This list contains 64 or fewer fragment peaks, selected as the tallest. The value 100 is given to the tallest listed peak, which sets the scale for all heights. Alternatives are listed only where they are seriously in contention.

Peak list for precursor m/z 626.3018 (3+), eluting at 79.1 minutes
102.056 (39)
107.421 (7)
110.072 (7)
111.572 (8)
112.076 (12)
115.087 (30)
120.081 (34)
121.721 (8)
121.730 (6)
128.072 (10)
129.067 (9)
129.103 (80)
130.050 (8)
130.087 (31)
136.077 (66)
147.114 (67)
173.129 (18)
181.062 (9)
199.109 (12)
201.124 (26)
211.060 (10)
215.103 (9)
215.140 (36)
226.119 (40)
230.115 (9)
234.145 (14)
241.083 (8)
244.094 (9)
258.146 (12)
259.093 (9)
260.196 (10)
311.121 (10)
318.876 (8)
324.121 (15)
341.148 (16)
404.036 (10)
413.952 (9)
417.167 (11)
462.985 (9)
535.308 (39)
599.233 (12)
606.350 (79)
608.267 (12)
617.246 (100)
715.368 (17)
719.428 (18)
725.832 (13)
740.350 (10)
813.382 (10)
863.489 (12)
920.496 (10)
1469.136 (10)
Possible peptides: {"KEDEDPQDGGSLASTLSK": 0.99}
Modified residues: none
Explained intensity: 50%
Taxon: Homo sapiens
Observed mass: 1875.884 Da
Stretches of unproven order: K1-E2, D3-D5, P6-D8, G10-S11, S14-L16
Peak identities:
  102.056 imm E
  129.103 y1-H2O
  130.087 y1-NH3
  147.114 y1
  234.145 y2
  258.146 b2
  341.148 int DPQ
  535.308 y5
  599.233 b5-H2O
  606.350 y6
  617.246 b5
  719.428 y7
  813.382 b16-H2O++
  863.489 y9
  920.496 y10

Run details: Source organism: Homo sapiens. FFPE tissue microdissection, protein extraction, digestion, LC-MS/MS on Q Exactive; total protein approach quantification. Experimental condition: material: colorectal tissue, microdissected cells (FFPE); clinical group: adenoma. Cleavage enzyme: trypsin. Fragmentation = HCD.